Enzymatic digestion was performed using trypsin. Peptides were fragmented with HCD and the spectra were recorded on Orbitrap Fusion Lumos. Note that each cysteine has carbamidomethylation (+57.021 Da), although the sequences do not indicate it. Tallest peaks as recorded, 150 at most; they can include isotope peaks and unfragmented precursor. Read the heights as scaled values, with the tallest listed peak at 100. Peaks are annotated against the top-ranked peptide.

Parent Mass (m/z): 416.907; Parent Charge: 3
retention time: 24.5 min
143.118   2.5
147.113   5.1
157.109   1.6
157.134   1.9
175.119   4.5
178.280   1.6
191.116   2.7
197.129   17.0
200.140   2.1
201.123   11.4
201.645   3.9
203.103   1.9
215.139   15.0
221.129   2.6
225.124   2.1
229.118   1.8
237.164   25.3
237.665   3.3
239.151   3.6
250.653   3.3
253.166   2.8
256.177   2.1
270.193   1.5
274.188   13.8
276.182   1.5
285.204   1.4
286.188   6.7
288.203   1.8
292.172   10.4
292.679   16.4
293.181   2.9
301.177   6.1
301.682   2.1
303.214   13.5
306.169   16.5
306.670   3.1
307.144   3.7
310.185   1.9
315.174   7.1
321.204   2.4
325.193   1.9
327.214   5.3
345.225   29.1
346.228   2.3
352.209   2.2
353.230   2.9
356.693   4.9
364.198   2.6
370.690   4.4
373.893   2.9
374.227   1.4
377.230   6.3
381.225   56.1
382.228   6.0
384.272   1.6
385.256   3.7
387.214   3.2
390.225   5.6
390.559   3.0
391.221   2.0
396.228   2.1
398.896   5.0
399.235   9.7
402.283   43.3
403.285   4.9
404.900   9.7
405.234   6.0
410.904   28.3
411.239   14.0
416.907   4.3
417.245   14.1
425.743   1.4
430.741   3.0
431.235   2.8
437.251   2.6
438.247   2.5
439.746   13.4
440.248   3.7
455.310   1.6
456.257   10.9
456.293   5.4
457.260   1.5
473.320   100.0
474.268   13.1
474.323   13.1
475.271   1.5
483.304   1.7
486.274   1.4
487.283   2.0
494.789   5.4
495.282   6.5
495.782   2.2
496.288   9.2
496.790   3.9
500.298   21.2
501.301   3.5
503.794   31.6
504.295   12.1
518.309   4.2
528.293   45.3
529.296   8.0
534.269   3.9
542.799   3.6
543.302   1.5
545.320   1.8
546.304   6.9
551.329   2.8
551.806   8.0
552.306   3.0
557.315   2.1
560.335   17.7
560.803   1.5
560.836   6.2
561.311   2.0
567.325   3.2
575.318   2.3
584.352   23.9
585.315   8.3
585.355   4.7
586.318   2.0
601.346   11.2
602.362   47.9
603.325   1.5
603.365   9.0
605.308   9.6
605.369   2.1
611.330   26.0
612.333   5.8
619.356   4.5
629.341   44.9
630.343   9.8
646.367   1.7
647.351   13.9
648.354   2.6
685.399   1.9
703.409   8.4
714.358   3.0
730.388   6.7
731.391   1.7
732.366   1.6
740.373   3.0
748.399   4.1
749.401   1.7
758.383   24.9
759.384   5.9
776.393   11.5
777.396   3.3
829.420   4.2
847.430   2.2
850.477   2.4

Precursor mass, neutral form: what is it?
Multiplying (m/z − 1.00728) by 3 gives a neutral mass of 1247.699 Da.

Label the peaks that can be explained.
y1 (147.113); y2 (303.214); y3 (402.283); y3++ (201.645); y4 (473.320); y4++ (237.164); y5 (602.362); y5++ (301.682); y6 (703.409); y6++ (352.209); y7 (850.477); y7++ (425.743); y8++ (503.794); y9++ (560.335); y9+++ (373.893); b3 (399.235); b4 (546.304); b5 (647.351); b6 (776.393); b7 (847.430); b9++ (551.806); y2-H2O (285.204); y2-NH3 (286.188); y3-H2O (384.272); y3-NH3 (385.256); y4-H2O (455.310); y4-NH3 (456.293); y5-H2O (584.352); y5-H2O++ (292.679); y6-H2O (685.399); y8-H2O++ (494.789); y8-NH3++ (495.282); y9-H2O++ (551.329); b2-H2O (225.124); b3-H2O (381.225); b3-H2O++ (191.116); b4-H2O (528.293); b5-H2O (629.341); b5-H2O++ (315.174); b6-H2O (758.383); b7-H2O (829.420); b9-H2O++ (542.799); a2 (215.139); a4 (518.309); a5 (619.356); a6 (748.399); precursor-H2O+++ (410.904); precursor+++ (416.907); VR internal (256.177); IR internal (270.193); AVR internal (327.214); EAVR internal (456.257); RFTE internal (534.269); y4++ isotope (237.665); y5-H2O++ isotope (293.181); y9+++ isotope (374.227); b3-H2O isotope (382.228); y3 isotope (403.285); precursor-H2O+++ isotope (411.239); EAVR internal isotope (457.260); y4 isotope (474.323); y8-NH3++ isotope (495.782); y8++ isotope (504.295); b4-H2O isotope (529.296); b9-H2O++ isotope (543.302); b9++ isotope (552.306); y9++ isotope (560.836); y5-H2O isotope (585.355); y5 isotope (603.365); b5-H2O isotope (630.343); b5 isotope (648.354); a6 isotope (749.401); b6-H2O isotope (759.384); b6 isotope (777.396)

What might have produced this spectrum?
#1 EIRFTEAVRK (prob. 0.99)